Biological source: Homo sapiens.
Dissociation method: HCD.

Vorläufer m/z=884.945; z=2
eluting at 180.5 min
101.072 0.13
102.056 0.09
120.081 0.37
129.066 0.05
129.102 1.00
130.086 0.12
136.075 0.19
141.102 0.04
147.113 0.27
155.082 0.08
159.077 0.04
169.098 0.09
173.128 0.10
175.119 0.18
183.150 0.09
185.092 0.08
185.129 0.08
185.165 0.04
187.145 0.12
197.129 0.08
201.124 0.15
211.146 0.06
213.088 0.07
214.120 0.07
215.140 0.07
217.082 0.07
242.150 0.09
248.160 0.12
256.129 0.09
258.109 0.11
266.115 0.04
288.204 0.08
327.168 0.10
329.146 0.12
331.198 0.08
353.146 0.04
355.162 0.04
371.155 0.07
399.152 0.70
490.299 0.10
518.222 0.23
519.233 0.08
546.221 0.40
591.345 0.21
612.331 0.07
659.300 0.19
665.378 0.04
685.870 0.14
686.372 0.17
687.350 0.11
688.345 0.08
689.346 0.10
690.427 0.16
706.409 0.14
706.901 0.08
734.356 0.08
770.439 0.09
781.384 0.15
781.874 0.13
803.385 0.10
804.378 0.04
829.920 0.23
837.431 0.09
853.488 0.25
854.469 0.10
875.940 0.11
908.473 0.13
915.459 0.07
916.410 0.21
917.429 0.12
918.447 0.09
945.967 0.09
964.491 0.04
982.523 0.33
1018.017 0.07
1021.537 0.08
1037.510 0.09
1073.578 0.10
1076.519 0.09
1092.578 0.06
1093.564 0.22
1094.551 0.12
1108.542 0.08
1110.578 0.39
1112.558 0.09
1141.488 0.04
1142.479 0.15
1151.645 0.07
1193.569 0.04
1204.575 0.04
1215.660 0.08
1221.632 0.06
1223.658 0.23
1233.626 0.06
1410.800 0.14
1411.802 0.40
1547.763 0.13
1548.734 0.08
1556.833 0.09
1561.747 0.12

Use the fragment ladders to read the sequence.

The 2+ precursor ion, m/z 884.945, has neutral mass 1767.875 Da.

y ladder from the C-terminus, baseline water + proton = 19.018:
y1 147.113: +128.095 = K
y2 248.160: +101.047 = T
y4 490.299: +242.139 = tentatively E + L/I, or K + N, order unknown
y5 591.345: +101.046 = T
y6 690.427: +99.082 = V
y7 853.488: +163.061 = Y
y8 982.523: +129.035 = E
y9 1110.578: +128.055 = Q
y10 1223.658: +113.080 = L/I
The gap from the last y ion to the whole peptide (MH+) is 545.22, which corresponds to a gap (residues unknown)

b ladder from the N-terminus, baseline proton = 1.007:
b2 213.088: +212.081 = tentatively D + P, order unknown
b? 399.152: +186.064 = tentatively W, or A + D, or E + G, order unknown
b? 546.221: +147.069 = F
b? 659.300: +113.079 = L/I
b? 916.410: +257.110 = tentatively A + W, or E + Q, order unknown

Combined: {212.081}{186.064}FLQEYVT{242.139}TK. These steps give only the mass of each gap. L = Leu or Ile.

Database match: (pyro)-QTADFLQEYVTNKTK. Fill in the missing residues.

The gap of 212.081 is (pyro)-QT, calculated 212.080.
The gap of 186.064 is AD, calculated 186.064.
The gap of 242.139 is NK, calculated 242.138.
Calculated mass 1767.868 Da; observed 1767.875 Da.

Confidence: 99%
Explained peaks:
101.072,imm. Q
102.056,imm. E
120.081,imm. F
129.102,y1-H2O
130.086,y1-NH3
136.075,imm. Y
147.113,y1
185.092,a2
213.088,b2
248.160,y2
256.129,a3
266.115,b3-H2O
371.155,a4
399.152,b4
490.299,y4
518.222,a5
546.221,b5
591.345,y5
612.331,y10^2+
659.300,b6
685.870,y11^2+
686.372,y11^2+ 13C
690.427,y6
803.385,b14-NH3^2+
853.488,y7
875.940,precursor-H2O^2+
916.410,b8
982.523,y8
1092.578,y9-H2O
1093.564,y9-NH3
1110.578,y9
1223.658,y10